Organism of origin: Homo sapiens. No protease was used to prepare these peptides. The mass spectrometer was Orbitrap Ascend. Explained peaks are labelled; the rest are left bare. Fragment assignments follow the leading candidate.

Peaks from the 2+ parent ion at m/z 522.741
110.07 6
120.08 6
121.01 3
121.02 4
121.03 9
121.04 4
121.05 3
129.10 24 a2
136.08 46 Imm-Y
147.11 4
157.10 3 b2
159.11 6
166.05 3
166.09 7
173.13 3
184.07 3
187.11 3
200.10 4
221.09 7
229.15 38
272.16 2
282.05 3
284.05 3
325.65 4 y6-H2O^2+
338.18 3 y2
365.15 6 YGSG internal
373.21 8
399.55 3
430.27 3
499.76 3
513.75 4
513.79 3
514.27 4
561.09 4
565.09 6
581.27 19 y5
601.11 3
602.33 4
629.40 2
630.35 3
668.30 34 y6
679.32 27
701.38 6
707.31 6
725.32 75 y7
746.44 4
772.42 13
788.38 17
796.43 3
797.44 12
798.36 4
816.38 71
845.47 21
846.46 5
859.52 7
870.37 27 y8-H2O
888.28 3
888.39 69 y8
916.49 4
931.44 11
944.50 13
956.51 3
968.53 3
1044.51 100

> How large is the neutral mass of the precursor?
Multiplying (m/z − 1.00728) by 2 gives a neutral mass of 1043.467 Da.

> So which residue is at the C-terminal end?
Y = tyrosine.

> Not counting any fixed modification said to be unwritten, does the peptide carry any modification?
The answer is no.

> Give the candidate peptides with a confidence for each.
1. GVYGSGGERY	almost certain, 99%

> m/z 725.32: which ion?
You are looking at y7 at m/z 725.32, which corresponds to the last 7 residues (GSGGERY), charge 1+.

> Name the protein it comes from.
A-kinase anchor protein 8-like (AKAP8L, Q9ULX6), residues 113 to 122.